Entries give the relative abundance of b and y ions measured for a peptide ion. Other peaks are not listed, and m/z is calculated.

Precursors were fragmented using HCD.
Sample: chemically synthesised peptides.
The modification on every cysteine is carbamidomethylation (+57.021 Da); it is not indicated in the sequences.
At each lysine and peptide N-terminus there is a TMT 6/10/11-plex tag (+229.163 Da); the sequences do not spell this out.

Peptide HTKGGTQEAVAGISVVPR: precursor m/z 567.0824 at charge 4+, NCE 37
175.12:11 y1,
272.17:14 y2,
313.86:1 b5+++,
347.55:4 b6+++,
367.23:4 b1,
371.24:13 y3,
390.23:11 b7+++,
413.27:5 b3++,
433.25:39 b8+++,
441.78:2 b4++,
456.93:30 b9+++,
468.28:1 b2,
470.31:22 y4,
489.95:2 b10+++,
520.82:16 b6++,
557.34:63 y5,
570.33:1 b13+++,
584.85:27 b7++,
649.37:77 b8++,
665.39:1 b16+++,
670.42:11 y6,
684.89:100 b9++,
727.45:46 y7,
734.42:24 b10++,
769.94:11 b11++,
798.48:52 y8,
897.55:8 y9,
968.59:2 y10

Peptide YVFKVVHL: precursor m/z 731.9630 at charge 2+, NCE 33
269.16:42 y2,
368.23:9 y3,
393.23:20 b1,
467.30:3 y4,
492.30:14 b2,
498.82:14 b4++,
535.85:1 y7++,
548.35:47 b5++,
597.89:100 b6++,
639.37:5 b3,
666.42:91 b7++,
824.56:5 y5,
971.62:10 y6,
996.63:7 b4,
1070.69:10 y7,
1095.70:12 b5,
1194.77:18 b6

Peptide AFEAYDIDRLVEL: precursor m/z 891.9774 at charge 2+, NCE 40
132.10:4 y1,
261.14:2 y2,
301.21:97 b1,
448.28:33 b2,
577.32:73 b3,
629.40:72 y5,
648.36:72 b4,
655.83:25 b9++,
712.37:5 b10++,
744.43:35 y6,
761.91:5 b11++,
811.42:26 b5,
826.43:7 b12++,
857.51:57 y7,
926.45:100 b6,
972.54:6 y8,
1039.53:9 b7,
1135.60:5 y9,
1154.56:20 b8,
1206.64:20 y10,
1335.68:7 y11,
1482.75:10 y12

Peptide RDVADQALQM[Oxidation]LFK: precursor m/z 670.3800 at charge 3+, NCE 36
251.15:12 b2++,
300.69:2 b3++,
318.72:1 y3++,
336.21:3 b4++,
376.28:47 y1,
386.27:2 b1,
392.24:1 y4++,
393.72:100 b5++,
457.75:49 b6++,
493.27:71 b7++,
501.30:5 b2,
523.34:75 y2,
549.81:41 b8++,
613.84:63 b9++,
636.43:48 y3,
671.40:3 b4,
687.36:19 b10++,
743.90:4 b11++,
783.46:16 y4,
786.43:26 b5,
911.52:10 y5,
914.49:12 b6,
985.53:26 b7,
1024.61:2 y6,
1098.61:19 b8,
1223.70:2 y8,
1226.67:7 b9

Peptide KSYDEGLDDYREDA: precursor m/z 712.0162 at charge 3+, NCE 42
205.08:6 y2,
294.22:10 b1++,
334.12:2 y3,
337.73:13 b2++,
419.27:8 b3++,
476.78:100 b4++,
490.23:6 y4,
541.30:22 b5++,
569.81:35 b6++,
587.43:5 b1,
626.35:8 b7++,
653.29:90 y5,
674.46:2 b2,
683.87:17 b8++,
741.38:37 b9++,
768.32:17 y6,
822.91:1 b10++,
883.34:4 y7,
952.55:4 b4,
1053.45:5 y9,
1138.61:3 b6,
1182.49:6 y10,
1547.61:1 y13